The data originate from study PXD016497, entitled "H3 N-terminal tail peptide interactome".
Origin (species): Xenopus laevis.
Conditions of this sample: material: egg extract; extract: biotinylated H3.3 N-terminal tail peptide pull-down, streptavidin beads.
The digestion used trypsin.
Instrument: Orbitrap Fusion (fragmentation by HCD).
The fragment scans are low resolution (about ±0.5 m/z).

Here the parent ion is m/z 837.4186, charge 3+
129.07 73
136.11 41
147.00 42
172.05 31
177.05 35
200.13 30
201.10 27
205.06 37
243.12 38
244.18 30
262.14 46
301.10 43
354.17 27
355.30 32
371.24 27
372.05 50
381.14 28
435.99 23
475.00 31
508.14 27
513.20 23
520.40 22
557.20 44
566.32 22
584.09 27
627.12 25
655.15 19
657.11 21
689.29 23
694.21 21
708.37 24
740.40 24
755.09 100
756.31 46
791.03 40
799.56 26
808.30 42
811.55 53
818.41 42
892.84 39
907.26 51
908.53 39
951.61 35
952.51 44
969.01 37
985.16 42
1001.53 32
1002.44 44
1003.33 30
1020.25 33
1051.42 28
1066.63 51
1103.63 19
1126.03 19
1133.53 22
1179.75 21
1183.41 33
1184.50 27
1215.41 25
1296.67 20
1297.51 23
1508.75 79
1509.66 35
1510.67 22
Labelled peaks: y5 (557.20), y6 (694.21), y7 (808.30), y8 (907.26), y10 (1183.41), y11 (1296.67), y13 (1508.75), y13 2+ (755.09), y14 2+ (811.55), y15 3+ (584.09), y21 3+ (799.56), b2 (172.05), b3 (301.10), b4 (372.05), b7 2+ (381.14), b9 (1002.44), b12-H2O 2+ (655.15), imm(Y) (136.11), b9 13C (1003.33), y10 13C (1184.50), y13 13C (1509.66)
Suggested sequence: NGEAFQNQLPDLYIVNHPEVGR
Probability correct: 0.99
Not ruled out: -
Mods: none
Theoretical neutral mass: 2509.2350 Da
Share of listed intensity explained: 38%
Bonds covered: 13 of 21
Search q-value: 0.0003